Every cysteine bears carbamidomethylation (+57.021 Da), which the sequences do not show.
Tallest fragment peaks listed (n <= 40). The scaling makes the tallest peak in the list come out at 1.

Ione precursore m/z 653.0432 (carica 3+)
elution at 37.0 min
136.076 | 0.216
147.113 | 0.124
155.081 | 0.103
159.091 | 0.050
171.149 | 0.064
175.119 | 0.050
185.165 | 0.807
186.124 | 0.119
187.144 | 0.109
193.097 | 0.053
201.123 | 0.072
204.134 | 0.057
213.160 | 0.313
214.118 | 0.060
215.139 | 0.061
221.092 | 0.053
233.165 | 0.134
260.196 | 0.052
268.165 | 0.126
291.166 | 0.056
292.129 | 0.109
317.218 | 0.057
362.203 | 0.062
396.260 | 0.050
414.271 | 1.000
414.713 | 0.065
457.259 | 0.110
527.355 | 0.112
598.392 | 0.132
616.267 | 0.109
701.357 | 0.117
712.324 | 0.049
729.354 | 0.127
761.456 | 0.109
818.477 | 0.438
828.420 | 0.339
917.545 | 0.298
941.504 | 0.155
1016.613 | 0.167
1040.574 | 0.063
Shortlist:
  VISDGKNNIVVGYALPGLK, probability 99%
Mods: none
Chemical formula: C89H149N23O26
Calculated monoisotopic mass: 1956.1044 Da
Precursor error: +1.7 ppm
Bond coverage: 12 of 18
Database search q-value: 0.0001
Source protein: Chromosome partition protein Smc (smc_6, C7G8J1)
Species: Roseburia intestinalis
Fragment ions:
  136.076 imm(Y)
  147.113 y(1)
  155.081 int. PG
  185.165 a(2)
  186.124 int. GK
  193.097 int. GY-CO
  201.123 int. IS
  213.160 b(2)
  221.092 int. GY
  260.196 y(2)
  268.165 int. LPG
  292.129 int. GYA
  317.218 y(3)
  396.260 y(4)-H2O
  414.271 y(4)
  414.713 b(8)++
  527.355 y(5)
  598.392 y(6)
  761.456 y(7)
  818.477 y(8)
  828.420 b(8)
  917.545 y(9)
  941.504 b(9)
  1016.613 y(10)
  1040.574 b(10)

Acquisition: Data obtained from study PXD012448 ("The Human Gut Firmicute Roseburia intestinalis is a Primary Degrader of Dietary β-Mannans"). The sample was taken from Roseburia intestinalis L1-82. Digestion protease: trypsin. For these measurements the instrument was Q Exactive and fragmentation was done by HCD.